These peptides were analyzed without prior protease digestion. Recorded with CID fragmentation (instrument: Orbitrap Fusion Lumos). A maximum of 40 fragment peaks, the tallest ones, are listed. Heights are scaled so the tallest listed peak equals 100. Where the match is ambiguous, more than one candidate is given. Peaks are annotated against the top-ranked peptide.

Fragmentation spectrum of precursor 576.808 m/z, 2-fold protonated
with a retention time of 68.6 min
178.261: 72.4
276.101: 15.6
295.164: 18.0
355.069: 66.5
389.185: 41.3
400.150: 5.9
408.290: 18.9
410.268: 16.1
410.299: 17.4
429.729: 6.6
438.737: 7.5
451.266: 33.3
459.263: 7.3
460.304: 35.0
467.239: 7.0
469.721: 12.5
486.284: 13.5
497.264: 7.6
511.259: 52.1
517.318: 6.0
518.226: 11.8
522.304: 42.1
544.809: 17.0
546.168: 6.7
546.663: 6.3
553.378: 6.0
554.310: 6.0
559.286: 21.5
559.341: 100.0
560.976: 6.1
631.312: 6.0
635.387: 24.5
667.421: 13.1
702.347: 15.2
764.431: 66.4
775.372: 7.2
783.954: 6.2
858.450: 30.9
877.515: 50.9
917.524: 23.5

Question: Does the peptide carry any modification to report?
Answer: Yes, it bears oxidation on M1.

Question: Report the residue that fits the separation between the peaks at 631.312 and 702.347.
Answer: The peaks are 71.035 apart, matching alanine (A) with residue mass 71.037.

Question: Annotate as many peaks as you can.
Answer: y2 +YI (295.164) | y3 +R (451.266) | y4 +A (522.304) | y5 +L (635.387) | y6 +E (764.431) | y7 +I (877.515) | b2 +M[Oxidation]Q (276.101) | b3 +I (389.185) | b4 +E (518.226) | b5 +L (631.312) | b6 +A (702.347) | b7 +R (858.450) | b7++ (429.729) | b8++ +Y (511.259) | precursor-CH4SO++ (544.809)

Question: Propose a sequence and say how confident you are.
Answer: {"M[Oxidation]QIELARYI": "high"}

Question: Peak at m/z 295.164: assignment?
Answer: m/z: 295.164 | Ion: y2 | Description: the last 2 residues (YI), charge 1+

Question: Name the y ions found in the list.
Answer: y2, y3, y4, y5, y6 and y7.